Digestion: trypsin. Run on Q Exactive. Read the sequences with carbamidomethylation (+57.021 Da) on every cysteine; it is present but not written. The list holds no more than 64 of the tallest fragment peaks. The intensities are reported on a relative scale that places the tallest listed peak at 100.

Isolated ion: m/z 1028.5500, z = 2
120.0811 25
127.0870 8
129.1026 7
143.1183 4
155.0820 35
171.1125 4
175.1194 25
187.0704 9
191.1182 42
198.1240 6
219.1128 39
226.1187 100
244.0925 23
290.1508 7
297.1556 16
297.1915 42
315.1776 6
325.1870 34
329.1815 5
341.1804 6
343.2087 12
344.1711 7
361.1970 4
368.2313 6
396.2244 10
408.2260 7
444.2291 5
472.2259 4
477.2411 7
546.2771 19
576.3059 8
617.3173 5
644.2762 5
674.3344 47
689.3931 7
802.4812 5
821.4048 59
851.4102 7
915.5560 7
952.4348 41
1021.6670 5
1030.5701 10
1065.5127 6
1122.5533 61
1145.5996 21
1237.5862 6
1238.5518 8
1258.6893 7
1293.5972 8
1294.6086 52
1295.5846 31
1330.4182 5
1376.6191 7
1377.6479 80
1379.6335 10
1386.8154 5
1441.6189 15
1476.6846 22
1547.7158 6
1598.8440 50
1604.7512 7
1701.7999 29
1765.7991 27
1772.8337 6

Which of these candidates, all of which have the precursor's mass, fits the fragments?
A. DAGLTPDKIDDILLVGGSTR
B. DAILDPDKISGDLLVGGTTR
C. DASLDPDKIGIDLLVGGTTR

A, DAGLTPDKIDDILLVGGSTR. Matching the b and y ions to the spectrum gives 13 for A, 2 for B and 2 for C.

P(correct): 99%
Assignments: 175.1194: y1, 187.0704: b2, 244.0925: b3, 477.2411: y5, 576.3059: y6, 689.3931: y7, 802.4812: y8, 915.5560: y9, 1030.5701: y10, 1145.5996: y11, 1237.5862: b12-NH3, 1258.6893: y12, 1386.8154: y13, 1598.8440: y15